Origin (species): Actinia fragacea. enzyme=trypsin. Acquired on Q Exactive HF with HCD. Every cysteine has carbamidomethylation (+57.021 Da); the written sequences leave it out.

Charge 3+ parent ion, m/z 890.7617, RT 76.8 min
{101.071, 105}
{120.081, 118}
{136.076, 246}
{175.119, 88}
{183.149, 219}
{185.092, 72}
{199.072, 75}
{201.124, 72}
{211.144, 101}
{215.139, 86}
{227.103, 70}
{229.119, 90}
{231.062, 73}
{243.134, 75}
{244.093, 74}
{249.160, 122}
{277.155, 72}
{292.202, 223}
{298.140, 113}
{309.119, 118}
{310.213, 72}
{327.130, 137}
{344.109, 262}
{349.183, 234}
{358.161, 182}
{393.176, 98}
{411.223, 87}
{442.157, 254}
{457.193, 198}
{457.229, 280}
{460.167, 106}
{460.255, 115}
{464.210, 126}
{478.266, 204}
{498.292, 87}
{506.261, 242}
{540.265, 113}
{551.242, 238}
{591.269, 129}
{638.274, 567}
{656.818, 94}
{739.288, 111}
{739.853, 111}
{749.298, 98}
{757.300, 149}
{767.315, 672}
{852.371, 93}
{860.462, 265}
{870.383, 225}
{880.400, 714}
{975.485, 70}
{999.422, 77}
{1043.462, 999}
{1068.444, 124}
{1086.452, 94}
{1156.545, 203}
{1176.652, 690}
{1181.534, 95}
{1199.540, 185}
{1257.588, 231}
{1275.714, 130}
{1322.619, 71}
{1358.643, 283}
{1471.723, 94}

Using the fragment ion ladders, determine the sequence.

At charge 3+, a precursor m/z of 890.7617 gives a neutral mass of 2669.263 Da.

The y ions, taken from the C-terminus, build up from water plus a proton (19.018):
y1 175.119: +156.101 = R
y3 349.183: +174.064 = maybe S + S
y4 464.210: +115.027 = D
y5 551.242: +87.032 = S
y6 638.274: +87.032 = S
y7 767.315: +129.041 = E
y8 880.400: +113.085 = L/I
y9 1043.462: +163.062 = Y
y10 1156.545: +113.083 = L/I
y11 1257.588: +101.043 = T
y12 1358.643: +101.055 = T
y13 1471.723: +113.080 = L/I
Gap from the last y ion to MH+: 1198.55 = residues left unassigned

Start at 1.007 (a proton) and follow the b series from the N-terminus:
b(n) 460.167: +459.160 = residues left unassigned
b(n) 757.300: +297.133 = residues left unassigned
b(n) 870.383: +113.083 = L/I
b(n) 999.422: +129.039 = E
b(n) 1086.452: +87.030 = S
b(n) 1199.540: +113.088 = L/I

Partial sequence: [459.160][297.133]LESLLTTLYLESSD[174.064]R. L stands for leucine or isoleucine, which have the same mass.

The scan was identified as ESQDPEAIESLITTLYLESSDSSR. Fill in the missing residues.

ESQD accounts for the 459.160 gap (calc. 459.160).
PEA accounts for the 297.133 gap (calc. 297.132).
SS accounts for the 174.064 gap (calc. 174.064).
The whole peptide comes to 2669.256 Da, against 2669.263 measured.

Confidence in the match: high
Labelled peaks:
101.071 → Q immonium
136.076 → Y immonium
175.119 → y1
199.072 → b2-H2O
201.124 → SL internal
215.139 → IT internal
227.103 → PE internal
243.134 → IE internal
244.093 → QD internal
249.160 → LY-CO internal
277.155 → LY internal
298.140 → PEA internal
327.130 → b3-H2O
349.183 → y3
411.223 → PEAI internal
442.157 → b4-H2O
460.167 → b4
464.210 → y4
540.265 → PEAIE internal
551.242 → y5
638.274 → y6
739.288 → b7-H2O
749.298 → y7-H2O
757.300 → b7
767.315 → y7
852.371 → b8-H2O
870.383 → b8
880.400 → y8
999.422 → b9
1043.462 → y9
1068.444 → b10-H2O
1086.452 → b10
1156.545 → y10
1181.534 → b11-H2O
1199.540 → b11
1257.588 → y11
1358.643 → y12
1471.723 → y13